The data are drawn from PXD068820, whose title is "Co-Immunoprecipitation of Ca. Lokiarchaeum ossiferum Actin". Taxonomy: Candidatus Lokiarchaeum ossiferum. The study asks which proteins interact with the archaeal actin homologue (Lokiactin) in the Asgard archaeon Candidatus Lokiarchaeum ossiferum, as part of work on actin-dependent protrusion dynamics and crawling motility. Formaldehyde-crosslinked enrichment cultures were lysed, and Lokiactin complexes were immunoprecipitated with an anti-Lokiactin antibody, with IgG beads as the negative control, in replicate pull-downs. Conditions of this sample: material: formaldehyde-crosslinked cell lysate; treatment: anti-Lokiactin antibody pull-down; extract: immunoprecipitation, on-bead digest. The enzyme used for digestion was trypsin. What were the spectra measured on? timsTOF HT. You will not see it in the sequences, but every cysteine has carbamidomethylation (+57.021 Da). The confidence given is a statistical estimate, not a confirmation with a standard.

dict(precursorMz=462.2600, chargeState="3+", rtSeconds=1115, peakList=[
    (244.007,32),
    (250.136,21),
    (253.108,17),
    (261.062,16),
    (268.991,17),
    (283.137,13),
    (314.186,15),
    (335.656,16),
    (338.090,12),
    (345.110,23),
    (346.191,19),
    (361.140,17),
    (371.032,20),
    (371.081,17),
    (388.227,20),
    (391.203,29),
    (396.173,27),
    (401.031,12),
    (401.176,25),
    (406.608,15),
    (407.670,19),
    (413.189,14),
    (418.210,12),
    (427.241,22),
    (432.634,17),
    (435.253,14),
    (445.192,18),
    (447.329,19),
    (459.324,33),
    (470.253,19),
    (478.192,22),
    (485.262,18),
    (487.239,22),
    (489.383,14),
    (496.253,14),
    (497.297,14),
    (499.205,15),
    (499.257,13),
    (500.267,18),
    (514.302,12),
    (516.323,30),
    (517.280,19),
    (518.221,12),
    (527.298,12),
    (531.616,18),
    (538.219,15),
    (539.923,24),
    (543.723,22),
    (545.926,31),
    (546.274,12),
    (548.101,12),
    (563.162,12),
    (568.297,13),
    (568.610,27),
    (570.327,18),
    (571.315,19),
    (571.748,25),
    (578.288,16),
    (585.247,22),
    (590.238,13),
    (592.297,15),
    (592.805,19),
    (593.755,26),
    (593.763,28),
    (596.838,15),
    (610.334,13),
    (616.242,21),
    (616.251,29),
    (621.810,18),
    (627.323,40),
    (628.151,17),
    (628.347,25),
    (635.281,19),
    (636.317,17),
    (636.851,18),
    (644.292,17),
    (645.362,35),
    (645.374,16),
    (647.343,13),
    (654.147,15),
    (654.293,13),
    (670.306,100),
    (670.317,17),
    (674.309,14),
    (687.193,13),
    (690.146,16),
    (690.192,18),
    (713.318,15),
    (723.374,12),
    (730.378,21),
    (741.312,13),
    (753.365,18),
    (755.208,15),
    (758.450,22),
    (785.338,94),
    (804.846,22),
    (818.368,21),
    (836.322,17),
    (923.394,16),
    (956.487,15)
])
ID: IRNDQLENVRK
Conf.: high
Other contenders: none
PTMs: none | Monoisotopic mass: 1383.7583 Da | Precursor error: -0.1 ppm | Matched intensity: 11% | Bonds covered: 4 of 10 | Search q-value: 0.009
Fragment matches: b5 at 627.32, y5 at 645.36, y4 at 516.32, y5-17 at 628.35, y6 at 758.45, b4^2 at 250.14, y5-18^2 at 314.19, y7-17^2 at 435.25, b4 at 499.26, b6-17 at 723.37